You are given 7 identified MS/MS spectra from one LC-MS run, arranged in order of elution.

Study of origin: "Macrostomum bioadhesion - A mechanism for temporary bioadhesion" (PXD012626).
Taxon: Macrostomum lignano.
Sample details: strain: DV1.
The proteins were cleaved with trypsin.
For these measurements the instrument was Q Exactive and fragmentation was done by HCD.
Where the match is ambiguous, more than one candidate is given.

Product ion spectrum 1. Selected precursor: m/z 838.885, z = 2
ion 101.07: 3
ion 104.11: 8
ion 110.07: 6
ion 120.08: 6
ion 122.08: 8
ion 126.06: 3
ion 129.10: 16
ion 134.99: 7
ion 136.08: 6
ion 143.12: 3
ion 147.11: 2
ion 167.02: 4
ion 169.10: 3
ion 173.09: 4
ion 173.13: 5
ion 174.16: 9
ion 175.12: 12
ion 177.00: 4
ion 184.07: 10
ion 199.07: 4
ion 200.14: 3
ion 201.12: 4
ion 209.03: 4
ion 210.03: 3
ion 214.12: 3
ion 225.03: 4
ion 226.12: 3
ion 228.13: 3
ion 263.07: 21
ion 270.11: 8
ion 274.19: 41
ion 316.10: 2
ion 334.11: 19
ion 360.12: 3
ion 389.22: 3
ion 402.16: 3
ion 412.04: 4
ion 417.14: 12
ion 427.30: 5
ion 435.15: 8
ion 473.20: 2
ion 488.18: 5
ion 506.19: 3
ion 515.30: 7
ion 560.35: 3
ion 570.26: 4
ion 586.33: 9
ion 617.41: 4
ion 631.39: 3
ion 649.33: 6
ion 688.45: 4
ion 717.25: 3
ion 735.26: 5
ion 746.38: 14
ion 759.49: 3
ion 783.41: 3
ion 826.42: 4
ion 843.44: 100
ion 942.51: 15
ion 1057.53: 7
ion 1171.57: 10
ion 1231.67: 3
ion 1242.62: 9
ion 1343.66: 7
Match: M(ox)DATANDVPPPYDVR
Match confidence: confident, 99%
PTMs: oxidation on M1
Cleavages seen: 12 of 14
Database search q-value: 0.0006
Neutral mass: 1675.755 Da
Order taken from the database: M1-D2, P11-Y12
Fragment annotation:
ion 101.07: 3 n/a
ion 104.11: 8 n/a
ion 110.07: 6 n/a
ion 120.08: 6 n/a
ion 122.08: 8 n/a
ion 126.06: 3 n/a
ion 129.10: 16 n/a
ion 134.99: 7 n/a
ion 136.08: 6 imm Y
ion 143.12: 3 n/a
ion 147.11: 2 n/a
ion 167.02: 4 n/a
ion 169.10: 3 n/a
ion 173.09: 4 int(AT)
ion 173.13: 5 n/a
ion 174.16: 9 n/a
ion 175.12: 12 y1
ion 177.00: 4 n/a
ion 184.07: 10 n/a
ion 199.07: 4 b2-64
ion 200.14: 3 n/a
ion 201.12: 4 n/a
ion 209.03: 4 n/a
ion 210.03: 3 n/a
ion 214.12: 3 n/a
ion 225.03: 4 n/a
ion 226.12: 3 n/a
ion 228.13: 3 n/a
ion 263.07: 21 b2
ion 270.11: 8 b3-64
ion 274.19: 41 y2
ion 316.10: 2 b3-18
ion 334.11: 19 b3
ion 360.12: 3 n/a
ion 389.22: 3 y3
ion 402.16: 3 int(TAND)
ion 412.04: 4 n/a
ion 417.14: 12 b4-18
ion 427.30: 5 n/a
ion 435.15: 8 b4
ion 473.20: 2 int(PPYD)
ion 488.18: 5 b5-18
ion 506.19: 3 b5
ion 515.30: 7 n/a
ion 560.35: 3 n/a
ion 570.26: 4 int(PPPYD)
ion 586.33: 9 n/a
ion 617.41: 4 n/a
ion 631.39: 3 n/a
ion 649.33: 6 y5
ion 688.45: 4 n/a
ion 717.25: 3 b7-18
ion 735.26: 5 b7
ion 746.38: 14 y6
ion 759.49: 3 n/a
ion 783.41: 3 n/a
ion 826.42: 4 y7-17
ion 843.44: 100 y7
ion 942.51: 15 y8
ion 1057.53: 7 y9
ion 1171.57: 10 y10
ion 1231.67: 3 n/a
ion 1242.62: 9 y11
ion 1343.66: 7 y12

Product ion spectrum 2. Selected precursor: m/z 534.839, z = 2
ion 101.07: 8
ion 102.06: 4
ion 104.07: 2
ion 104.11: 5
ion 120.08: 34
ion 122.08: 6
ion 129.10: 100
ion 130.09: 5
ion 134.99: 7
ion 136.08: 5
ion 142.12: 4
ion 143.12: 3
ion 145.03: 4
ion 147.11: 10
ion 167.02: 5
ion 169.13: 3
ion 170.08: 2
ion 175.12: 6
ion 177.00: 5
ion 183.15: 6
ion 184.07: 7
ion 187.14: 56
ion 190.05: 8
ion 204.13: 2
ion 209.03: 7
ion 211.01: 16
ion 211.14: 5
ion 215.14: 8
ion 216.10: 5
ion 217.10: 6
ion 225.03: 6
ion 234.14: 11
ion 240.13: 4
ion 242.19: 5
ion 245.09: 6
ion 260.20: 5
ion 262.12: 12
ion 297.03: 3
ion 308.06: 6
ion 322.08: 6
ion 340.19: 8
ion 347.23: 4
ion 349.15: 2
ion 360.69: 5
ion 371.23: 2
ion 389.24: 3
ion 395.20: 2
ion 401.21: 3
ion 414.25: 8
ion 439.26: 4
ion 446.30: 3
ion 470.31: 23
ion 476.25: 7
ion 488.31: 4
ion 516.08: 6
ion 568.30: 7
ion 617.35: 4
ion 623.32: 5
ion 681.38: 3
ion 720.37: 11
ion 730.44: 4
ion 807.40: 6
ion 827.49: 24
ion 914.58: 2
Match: LKPLEVELK
Match confidence: probable, 90%
PTMs: none
Cleavages seen: 7 of 8
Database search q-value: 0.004
Neutral mass: 1067.663 Da
Order taken from the database: L1-K2
Fragment annotation:
ion 101.07: 8 n/a
ion 102.06: 4 imm E
ion 104.07: 2 n/a
ion 104.11: 5 n/a
ion 120.08: 34 n/a
ion 122.08: 6 n/a
ion 129.10: 100 y1-18
ion 130.09: 5 y1-17
ion 134.99: 7 n/a
ion 136.08: 5 n/a
ion 142.12: 4 n/a
ion 143.12: 3 n/a
ion 145.03: 4 n/a
ion 147.11: 10 y1
ion 167.02: 5 n/a
ion 169.13: 3 n/a
ion 170.08: 2 n/a
ion 175.12: 6 n/a
ion 177.00: 5 n/a
ion 183.15: 6 n/a
ion 184.07: 7 n/a
ion 187.14: 56 n/a
ion 190.05: 8 n/a
ion 204.13: 2 n/a
ion 209.03: 7 n/a
ion 211.01: 16 n/a
ion 211.14: 5 n/a
ion 215.14: 8 n/a
ion 216.10: 5 n/a
ion 217.10: 6 n/a
ion 225.03: 6 n/a
ion 234.14: 11 n/a
ion 240.13: 4 n/a
ion 242.19: 5 b2
ion 245.09: 6 n/a
ion 260.20: 5 y2
ion 262.12: 12 n/a
ion 297.03: 3 n/a
ion 308.06: 6 n/a
ion 322.08: 6 n/a
ion 340.19: 8 n/a
ion 347.23: 4 n/a
ion 349.15: 2 n/a
ion 360.69: 5 n/a
ion 371.23: 2 y3-18
ion 389.24: 3 y3
ion 395.20: 2 n/a
ion 401.21: 3 n/a
ion 414.25: 8 y7^2
ion 439.26: 4 n/a
ion 446.30: 3 n/a
ion 470.31: 23 n/a
ion 476.25: 7 n/a
ion 488.31: 4 y4
ion 516.08: 6 n/a
ion 568.30: 7 n/a
ion 617.35: 4 y5
ion 623.32: 5 n/a
ion 681.38: 3 n/a
ion 720.37: 11 n/a
ion 730.44: 4 y6
ion 807.40: 6 n/a
ion 827.49: 24 y7
ion 914.58: 2 n/a
Looks chimeric with: FNSPFSNAGK (2+, m/z 534.76): 204.13 -> y2; 262.12 -> b2; 349.15 -> b3; 476.25 -> y5; 623.32 -> y6; 720.37 -> y7; 807.40 -> y8

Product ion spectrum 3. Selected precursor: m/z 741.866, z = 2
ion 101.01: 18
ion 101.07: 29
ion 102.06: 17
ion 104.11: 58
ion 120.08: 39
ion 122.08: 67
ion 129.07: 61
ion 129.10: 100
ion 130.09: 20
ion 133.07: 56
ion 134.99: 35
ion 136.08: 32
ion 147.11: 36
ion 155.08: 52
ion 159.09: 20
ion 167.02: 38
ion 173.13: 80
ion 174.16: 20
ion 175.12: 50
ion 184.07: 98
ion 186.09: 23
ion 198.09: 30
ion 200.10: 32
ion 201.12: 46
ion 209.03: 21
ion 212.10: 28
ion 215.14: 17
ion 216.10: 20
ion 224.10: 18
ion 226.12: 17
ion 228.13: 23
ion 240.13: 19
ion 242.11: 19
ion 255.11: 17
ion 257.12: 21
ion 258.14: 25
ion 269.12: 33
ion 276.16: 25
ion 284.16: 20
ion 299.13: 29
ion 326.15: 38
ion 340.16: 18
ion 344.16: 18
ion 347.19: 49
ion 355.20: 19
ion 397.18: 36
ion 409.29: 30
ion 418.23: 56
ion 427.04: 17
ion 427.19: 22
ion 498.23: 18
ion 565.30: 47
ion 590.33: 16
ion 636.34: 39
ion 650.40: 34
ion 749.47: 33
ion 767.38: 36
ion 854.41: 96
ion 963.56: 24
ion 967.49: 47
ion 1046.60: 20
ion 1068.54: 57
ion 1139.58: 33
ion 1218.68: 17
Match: AGAGSATLSMAFAAEK
Match confidence: confident, 99%
PTMs: none
Cleavages seen: 14 of 15
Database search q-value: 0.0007
Neutral mass: 1481.717 Da
Order taken from the database: A1-G2
Fragment annotation:
ion 101.01: 18 n/a
ion 101.07: 29 a2
ion 102.06: 17 imm E
ion 104.11: 58 n/a
ion 120.08: 39 imm F
ion 122.08: 67 n/a
ion 129.07: 61 b2
ion 129.10: 100 y1-18
ion 130.09: 20 y1-17
ion 133.07: 56 n/a
ion 134.99: 35 n/a
ion 136.08: 32 n/a
ion 147.11: 36 y1
ion 155.08: 52 n/a
ion 159.09: 20 n/a
ion 167.02: 38 n/a
ion 173.13: 80 n/a
ion 174.16: 20 n/a
ion 175.12: 50 n/a
ion 184.07: 98 n/a
ion 186.09: 23 int(GAG)
ion 198.09: 30 int(AGS-18)
ion 200.10: 32 b3
ion 201.12: 46 n/a
ion 209.03: 21 n/a
ion 212.10: 28 n/a
ion 215.14: 17 n/a
ion 216.10: 20 int(AGS)
ion 224.10: 18 n/a
ion 226.12: 17 n/a
ion 228.13: 23 n/a
ion 240.13: 19 n/a
ion 242.11: 19 n/a
ion 255.11: 17 n/a
ion 257.12: 21 b4
ion 258.14: 25 y2-18
ion 269.12: 33 n/a
ion 276.16: 25 y2
ion 284.16: 20 n/a
ion 299.13: 29 n/a
ion 326.15: 38 b5-18
ion 340.16: 18 n/a
ion 344.16: 18 b5
ion 347.19: 49 y3
ion 355.20: 19 n/a
ion 397.18: 36 b6-18
ion 409.29: 30 n/a
ion 418.23: 56 y4
ion 427.04: 17 n/a
ion 427.19: 22 n/a
ion 498.23: 18 b7-18
ion 565.30: 47 y5
ion 590.33: 16 n/a
ion 636.34: 39 y6
ion 650.40: 34 n/a
ion 749.47: 33 n/a
ion 767.38: 36 y7
ion 854.41: 96 y8
ion 963.56: 24 n/a
ion 967.49: 47 y9
ion 1046.60: 20 n/a
ion 1068.54: 57 y10
ion 1139.58: 33 y11
ion 1218.68: 17 n/a

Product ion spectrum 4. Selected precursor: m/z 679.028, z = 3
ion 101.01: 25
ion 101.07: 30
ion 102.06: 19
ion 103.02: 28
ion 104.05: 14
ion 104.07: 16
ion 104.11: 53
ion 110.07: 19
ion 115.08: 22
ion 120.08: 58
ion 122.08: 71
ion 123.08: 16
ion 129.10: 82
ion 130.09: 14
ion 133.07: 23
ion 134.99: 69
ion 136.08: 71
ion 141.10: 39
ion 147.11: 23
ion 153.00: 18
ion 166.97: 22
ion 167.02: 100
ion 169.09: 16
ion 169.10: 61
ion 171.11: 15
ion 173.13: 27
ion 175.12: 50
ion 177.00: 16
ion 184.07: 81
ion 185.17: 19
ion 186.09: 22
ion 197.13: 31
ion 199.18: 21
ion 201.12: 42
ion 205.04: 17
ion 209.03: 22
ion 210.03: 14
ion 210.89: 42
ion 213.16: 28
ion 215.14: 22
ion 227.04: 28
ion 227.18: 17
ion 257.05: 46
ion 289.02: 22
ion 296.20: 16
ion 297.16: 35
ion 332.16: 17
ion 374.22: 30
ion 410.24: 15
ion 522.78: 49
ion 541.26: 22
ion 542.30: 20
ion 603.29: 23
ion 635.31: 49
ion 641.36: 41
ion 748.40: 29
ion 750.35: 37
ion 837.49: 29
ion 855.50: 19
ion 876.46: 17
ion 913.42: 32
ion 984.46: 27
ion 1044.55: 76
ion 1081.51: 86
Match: KVENAVITVPAYFNDAQR
Match confidence: confident, 99%
PTMs: none
Cleavages seen: 10 of 17
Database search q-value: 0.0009
Neutral mass: 2034.062 Da
Order taken from the database: K1-A5, I7-T8, N14-D15, A16-Q17
Fragment annotation:
ion 101.01: 25 n/a
ion 101.07: 30 imm Q
ion 102.06: 19 imm E
ion 103.02: 28 n/a
ion 104.05: 14 n/a
ion 104.07: 16 n/a
ion 104.11: 53 n/a
ion 110.07: 19 n/a
ion 115.08: 22 n/a
ion 120.08: 58 imm F
ion 122.08: 71 n/a
ion 123.08: 16 n/a
ion 129.10: 82 n/a
ion 130.09: 14 n/a
ion 133.07: 23 n/a
ion 134.99: 69 n/a
ion 136.08: 71 imm Y
ion 141.10: 39 n/a
ion 147.11: 23 n/a
ion 153.00: 18 n/a
ion 166.97: 22 n/a
ion 167.02: 100 n/a
ion 169.09: 16 n/a
ion 169.10: 61 n/a
ion 171.11: 15 n/a
ion 173.13: 27 n/a
ion 175.12: 50 y1
ion 177.00: 16 n/a
ion 184.07: 81 n/a
ion 185.17: 19 n/a
ion 186.09: 22 n/a
ion 197.13: 31 n/a
ion 199.18: 21 n/a
ion 201.12: 42 n/a
ion 205.04: 17 n/a
ion 209.03: 22 n/a
ion 210.03: 14 n/a
ion 210.89: 42 n/a
ion 213.16: 28 n/a
ion 215.14: 22 n/a
ion 227.04: 28 n/a
ion 227.18: 17 n/a
ion 257.05: 46 n/a
ion 289.02: 22 n/a
ion 296.20: 16 n/a
ion 297.16: 35 n/a
ion 332.16: 17 int(PAY)
ion 374.22: 30 y3
ion 410.24: 15 n/a
ion 522.78: 49 n/a
ion 541.26: 22 y9^2
ion 542.30: 20 b5
ion 603.29: 23 y5
ion 635.31: 49 n/a
ion 641.36: 41 b6
ion 748.40: 29 n/a
ion 750.35: 37 y6
ion 837.49: 29 b8-18
ion 855.50: 19 b8
ion 876.46: 17 n/a
ion 913.42: 32 y7
ion 984.46: 27 y8
ion 1044.55: 76 n/a
ion 1081.51: 86 y9

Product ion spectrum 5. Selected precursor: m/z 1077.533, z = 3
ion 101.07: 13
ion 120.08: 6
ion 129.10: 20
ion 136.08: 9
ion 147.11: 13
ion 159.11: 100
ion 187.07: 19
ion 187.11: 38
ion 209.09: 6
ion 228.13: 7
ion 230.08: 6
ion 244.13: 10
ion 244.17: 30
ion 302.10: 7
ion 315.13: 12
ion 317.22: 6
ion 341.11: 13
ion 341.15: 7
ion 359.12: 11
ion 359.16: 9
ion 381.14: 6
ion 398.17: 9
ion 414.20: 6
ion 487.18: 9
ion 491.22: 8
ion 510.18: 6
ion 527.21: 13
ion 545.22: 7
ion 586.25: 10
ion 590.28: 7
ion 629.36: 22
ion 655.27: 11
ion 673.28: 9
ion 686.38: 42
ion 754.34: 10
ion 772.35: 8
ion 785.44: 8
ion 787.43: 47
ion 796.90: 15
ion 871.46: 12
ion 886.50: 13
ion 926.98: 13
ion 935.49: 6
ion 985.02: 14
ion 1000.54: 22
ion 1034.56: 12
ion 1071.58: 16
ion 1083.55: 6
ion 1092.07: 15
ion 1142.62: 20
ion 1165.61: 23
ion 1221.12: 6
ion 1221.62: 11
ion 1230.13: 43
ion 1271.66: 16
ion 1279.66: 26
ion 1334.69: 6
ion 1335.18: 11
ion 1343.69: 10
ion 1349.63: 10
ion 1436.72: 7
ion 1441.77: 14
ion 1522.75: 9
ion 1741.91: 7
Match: SVGDGEQVEFDVVQGDKGLEAANVTGPGGTAVK
Match confidence: confident, 99%
PTMs: none
Cleavages seen: 24 of 32
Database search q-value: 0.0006
Neutral mass: 3229.577 Da
Order taken from the database: S1-V2, G5-E6, G15-D16, G18-L19, P27-T30, A31-V32
Fragment annotation:
ion 101.07: 13 imm Q
ion 120.08: 6 imm F
ion 129.10: 20 y1-18
ion 136.08: 9 n/a
ion 147.11: 13 y1
ion 159.11: 100 y3^2
ion 187.07: 19 int(GE)
ion 187.11: 38 b2
ion 209.09: 6 n/a
ion 228.13: 7 int(QV)
ion 230.08: 6 int(GDG)
ion 244.13: 10 b3
ion 244.17: 30 n/a
ion 302.10: 7 int(DGE)
ion 315.13: 12 int(GEQ)
ion 317.22: 6 y3
ion 341.11: 13 n/a
ion 341.15: 7 b4-18
ion 359.12: 11 int(GDGE)
ion 359.16: 9 b4
ion 381.14: 6 n/a
ion 398.17: 9 b5-18
ion 414.20: 6 int(GEQV)
ion 487.18: 9 n/a
ion 491.22: 8 int(VEFD)
ion 510.18: 6 n/a
ion 527.21: 13 b6-18
ion 545.22: 7 b6
ion 586.25: 10 n/a
ion 590.28: 7 n/a
ion 629.36: 22 y7
ion 655.27: 11 b7-18
ion 673.28: 9 b7
ion 686.38: 42 y8
ion 754.34: 10 b8-18
ion 772.35: 8 b8
ion 785.44: 8 y17^2
ion 787.43: 47 y9
ion 796.90: 15 n/a
ion 871.46: 12 y19^2
ion 886.50: 13 y10
ion 926.98: 13 y20-17^2
ion 935.49: 6 y20^2
ion 985.02: 14 y21^2
ion 1000.54: 22 y11
ion 1034.56: 12 y22^2
ion 1071.58: 16 y12
ion 1083.55: 6 y23-17^2
ion 1092.07: 15 y23^2
ion 1142.62: 20 y13
ion 1165.61: 23 y24^2
ion 1221.12: 6 y25-18^2
ion 1221.62: 11 y25-17^2
ion 1230.13: 43 y25^2
ion 1271.66: 16 y14
ion 1279.66: 26 y26^2
ion 1334.69: 6 y27-18^2
ion 1335.18: 11 y27-17^2
ion 1343.69: 10 y27^2
ion 1349.63: 10 n/a
ion 1436.72: 7 y29^2
ion 1441.77: 14 y16
ion 1522.75: 9 y31^2
ion 1741.91: 7 y19

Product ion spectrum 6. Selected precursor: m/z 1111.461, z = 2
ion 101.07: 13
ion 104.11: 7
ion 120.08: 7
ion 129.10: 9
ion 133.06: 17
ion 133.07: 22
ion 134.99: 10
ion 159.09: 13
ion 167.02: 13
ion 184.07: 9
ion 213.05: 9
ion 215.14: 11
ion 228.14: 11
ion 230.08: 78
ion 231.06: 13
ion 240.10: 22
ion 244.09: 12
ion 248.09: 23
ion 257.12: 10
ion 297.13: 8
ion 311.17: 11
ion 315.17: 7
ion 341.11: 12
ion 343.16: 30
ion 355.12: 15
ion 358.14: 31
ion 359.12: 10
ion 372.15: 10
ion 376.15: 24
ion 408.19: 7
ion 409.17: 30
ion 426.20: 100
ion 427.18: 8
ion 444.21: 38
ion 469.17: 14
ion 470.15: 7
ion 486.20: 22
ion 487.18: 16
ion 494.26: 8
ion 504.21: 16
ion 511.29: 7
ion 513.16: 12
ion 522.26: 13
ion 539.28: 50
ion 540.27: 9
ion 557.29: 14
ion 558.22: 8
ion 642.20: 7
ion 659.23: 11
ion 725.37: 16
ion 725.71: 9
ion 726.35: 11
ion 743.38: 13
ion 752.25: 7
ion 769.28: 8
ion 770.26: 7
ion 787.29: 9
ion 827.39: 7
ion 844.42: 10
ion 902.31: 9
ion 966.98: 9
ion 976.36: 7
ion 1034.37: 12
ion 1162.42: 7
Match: DNLTLWTSEQGGDDGEQQDN
Match confidence: confident, 99%
PTMs: none
Cleavages seen: 12 of 19
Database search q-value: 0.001
Source protein: 14_3_3 domain-containing protein (A0A1I8II35)
Protein positions: 237-256
Neutral mass: 2220.907 Da
Order taken from the database: D1-N2, S8-E9, G11-E16
Fragment annotation:
ion 101.07: 13 imm Q
ion 104.11: 7 n/a
ion 120.08: 7 n/a
ion 129.10: 9 n/a
ion 133.06: 17 y1
ion 133.07: 22 n/a
ion 134.99: 10 n/a
ion 159.09: 13 imm W
ion 167.02: 13 n/a
ion 184.07: 9 n/a
ion 213.05: 9 b2-17
ion 215.14: 11 int(LT)
ion 228.14: 11 int(NL)
ion 230.08: 78 b2
ion 231.06: 13 y2-17
ion 240.10: 22 n/a
ion 244.09: 12 int(QD)
ion 248.09: 23 y2
ion 257.12: 10 int(QQ)
ion 297.13: 8 n/a
ion 311.17: 11 n/a
ion 315.17: 7 a3
ion 341.11: 12 n/a
ion 343.16: 30 b3
ion 355.12: 15 n/a
ion 358.14: 31 y3-18
ion 359.12: 10 y3-17
ion 372.15: 10 int(QQD)
ion 376.15: 24 y3
ion 408.19: 7 n/a
ion 409.17: 30 n/a
ion 426.20: 100 b4-18
ion 427.18: 8 b4-17
ion 444.21: 38 b4
ion 469.17: 14 n/a
ion 470.15: 7 n/a
ion 486.20: 22 y4-18
ion 487.18: 16 y4-17
ion 494.26: 8 n/a
ion 504.21: 16 y4
ion 511.29: 7 n/a
ion 513.16: 12 n/a
ion 522.26: 13 n/a
ion 539.28: 50 b5-18
ion 540.27: 9 n/a
ion 557.29: 14 b5
ion 558.22: 8 n/a
ion 642.20: 7 n/a
ion 659.23: 11 n/a
ion 725.37: 16 b6-18
ion 725.71: 9 n/a
ion 726.35: 11 b6-17
ion 743.38: 13 b6
ion 752.25: 7 n/a
ion 769.28: 8 n/a
ion 770.26: 7 n/a
ion 787.29: 9 y7-18
ion 827.39: 7 b7-17
ion 844.42: 10 b7
ion 902.31: 9 y8-18
ion 966.98: 9 n/a
ion 976.36: 7 n/a
ion 1034.37: 12 y10
ion 1162.42: 7 y11

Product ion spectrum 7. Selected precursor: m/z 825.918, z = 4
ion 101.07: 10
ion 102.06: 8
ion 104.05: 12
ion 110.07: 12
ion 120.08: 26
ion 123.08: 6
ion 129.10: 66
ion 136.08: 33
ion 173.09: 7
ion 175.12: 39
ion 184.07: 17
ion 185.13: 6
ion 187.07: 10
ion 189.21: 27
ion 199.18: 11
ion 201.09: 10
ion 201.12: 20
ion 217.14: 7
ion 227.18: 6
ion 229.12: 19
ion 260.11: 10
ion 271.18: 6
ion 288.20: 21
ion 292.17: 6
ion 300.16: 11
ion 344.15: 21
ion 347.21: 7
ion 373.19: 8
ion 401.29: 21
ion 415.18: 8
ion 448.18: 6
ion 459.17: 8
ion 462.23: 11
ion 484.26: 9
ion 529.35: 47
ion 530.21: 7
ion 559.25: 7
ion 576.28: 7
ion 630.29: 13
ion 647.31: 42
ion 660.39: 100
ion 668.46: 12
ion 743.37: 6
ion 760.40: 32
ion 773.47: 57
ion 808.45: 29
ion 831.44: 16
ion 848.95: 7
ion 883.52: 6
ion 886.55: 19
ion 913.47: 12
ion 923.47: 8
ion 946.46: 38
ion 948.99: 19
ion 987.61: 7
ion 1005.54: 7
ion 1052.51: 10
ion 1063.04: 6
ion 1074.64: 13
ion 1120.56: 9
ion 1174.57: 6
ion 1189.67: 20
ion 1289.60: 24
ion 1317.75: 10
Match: KAFDNAIADLDEIGEDSYKDSTLIM(ox)QLLR
Match confidence: probable, 90%
PTMs: oxidation on M25
Cleavages seen: 12 of 28
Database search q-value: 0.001
Neutral mass: 3299.643 Da
Order taken from the database: K1-F3, L10-D11, E12-M25
Fragment annotation:
ion 101.07: 10 imm Q
ion 102.06: 8 imm E
ion 104.05: 12 imm M
ion 110.07: 12 n/a
ion 120.08: 26 imm F
ion 123.08: 6 n/a
ion 129.10: 66 n/a
ion 136.08: 33 imm Y
ion 173.09: 7 n/a
ion 175.12: 39 y1
ion 184.07: 17 n/a
ion 185.13: 6 n/a
ion 187.07: 10 n/a
ion 189.21: 27 n/a
ion 199.18: 11 n/a
ion 201.09: 10 n/a
ion 201.12: 20 n/a
ion 217.14: 7 n/a
ion 227.18: 6 n/a
ion 229.12: 19 n/a
ion 260.11: 10 n/a
ion 271.18: 6 y2-17
ion 288.20: 21 y2
ion 292.17: 6 n/a
ion 300.16: 11 int(IAD)
ion 344.15: 21 int(DLD)
ion 347.21: 7 b3
ion 373.19: 8 n/a
ion 401.29: 21 y3
ion 415.18: 8 int(ADLD)
ion 448.18: 6 int(AFDN)
ion 459.17: 8 n/a
ion 462.23: 11 b4
ion 484.26: 9 n/a
ion 529.35: 47 y4
ion 530.21: 7 n/a
ion 559.25: 7 b5-17
ion 576.28: 7 b5
ion 630.29: 13 b6-17
ion 647.31: 42 b6
ion 660.39: 100 n/a
ion 668.46: 12 n/a
ion 743.37: 6 b7-17
ion 760.40: 32 b7
ion 773.47: 57 n/a
ion 808.45: 29 n/a
ion 831.44: 16 b8
ion 848.95: 7 n/a
ion 883.52: 6 n/a
ion 886.55: 19 n/a
ion 913.47: 12 n/a
ion 923.47: 8 n/a
ion 946.46: 38 b9
ion 948.99: 19 n/a
ion 987.61: 7 n/a
ion 1005.54: 7 n/a
ion 1052.51: 10 n/a
ion 1063.04: 6 n/a
ion 1074.64: 13 n/a
ion 1120.56: 9 n/a
ion 1174.57: 6 b11
ion 1189.67: 20 n/a
ion 1289.60: 24 n/a
ion 1317.75: 10 n/a